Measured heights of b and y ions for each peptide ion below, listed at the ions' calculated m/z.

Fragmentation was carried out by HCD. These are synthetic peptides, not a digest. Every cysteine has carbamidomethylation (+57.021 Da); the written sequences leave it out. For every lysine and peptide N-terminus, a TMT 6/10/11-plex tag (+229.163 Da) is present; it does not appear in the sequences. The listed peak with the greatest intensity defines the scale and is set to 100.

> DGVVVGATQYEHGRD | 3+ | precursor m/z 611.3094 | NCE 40
134.045 4 y1
345.197 6 b1
347.167 18 y3
402.219 14 b2
484.226 26 y4
501.287 74 b3
600.355 100 b4
613.269 14 y5
699.424 19 b5
756.445 35 b6
776.332 30 y6
827.482 12 b7
904.391 11 y7
928.530 6 b8
1005.438 7 y8
1133.497 10 y10

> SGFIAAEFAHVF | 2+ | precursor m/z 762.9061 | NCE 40
166.086 2 y1
265.155 2 y2
317.202 7 b1
374.224 7 b2
402.214 7 y3
473.251 1 y4
521.292 39 b3
630.832 1 b10^2
634.376 47 b4
705.413 62 b5
776.450 47 b6
905.493 100 b7
1052.561 36 b8
1123.599 25 b9

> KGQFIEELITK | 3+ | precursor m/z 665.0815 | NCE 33
376.276 12 y1
386.758 13 b3^2
460.292 28 b4^2
477.323 50 y2
516.834 26 b5^2
581.355 46 b6^2
587.428 1 b1
590.407 33 y3
645.877 100 b7^2
702.419 69 b8^2
703.492 17 y4
758.961 23 b9^2
772.508 1 b3
809.484 7 b10^2
832.534 15 y5
919.577 27 b4
961.577 18 y6
1032.661 4 b5
1074.661 5 y7
1161.703 3 b6
1221.729 3 y8
1290.746 4 b7
1403.830 2 b8
1406.809 1 y10

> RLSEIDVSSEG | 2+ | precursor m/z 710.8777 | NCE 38
205.082 3 y2
292.114 3 y3
379.146 2 y4
386.271 3 b1
414.761 3 b5^2
472.274 100 b6^2
521.808 11 b7^2
565.324 13 b8^2
608.840 5 b9^2
673.362 4 b10^2
715.430 5 b4
828.514 2 b5
943.541 22 b6
1042.609 3 b7
1129.641 3 b8
1216.673 1 b9

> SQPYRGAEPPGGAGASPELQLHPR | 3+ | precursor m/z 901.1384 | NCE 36
175.119 10 y1
272.172 25 y2
317.202 10 b1
409.231 10 y3
431.243 10 b5^2
445.261 15 b2
495.272 15 b7^2
522.315 5 y4
559.793 100 b8^2
608.320 25 b9^2
650.373 5 y5
656.846 5 b10^2
685.357 5 b11^2
713.867 10 b12^2
743.892 5 y15^2
749.386 10 b13^2
763.457 15 y6
777.897 15 b14^2
792.418 45 y16^2
813.415 20 b15^2
856.931 25 b16^2
892.500 5 y7
969.979 20 b18^2
989.553 45 y8
1026.521 10 b19^2
1076.585 20 y9
1090.550 25 b20^2
1118.579 35 b8
1129.077 15 y22^2
1147.092 10 b21^2
1147.622 15 y10
1193.107 5 y23^2
1204.643 15 y11
1215.632 10 b9
1275.680 5 y12
1389.723 10 y14
1486.776 15 y15
1583.829 35 y16

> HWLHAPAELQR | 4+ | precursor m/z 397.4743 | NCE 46
175.119 39 y1
184.118 4 b1^2
277.158 13 b2^2
303.178 27 y2
333.700 3 b3^2
367.229 100 b1
402.229 11 b4^2
416.262 19 y3
437.748 3 b5^2
545.304 7 y4
553.308 67 b2
616.341 5 y5
666.393 51 b3

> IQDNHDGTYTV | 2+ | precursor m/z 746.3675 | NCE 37
110.071 34 immonium H
118.086 1 y1
219.134 11 y2
343.254 12 b1
419.224 29 b5^2
471.313 9 b2
476.738 100 b6^2
505.249 72 b7^2
555.773 34 b8^2
586.340 51 b3
637.304 5 b9^2
687.828 2 b10^2
700.383 52 b4
837.442 11 b5
952.469 9 b6
1009.490 3 b7
1110.538 2 b8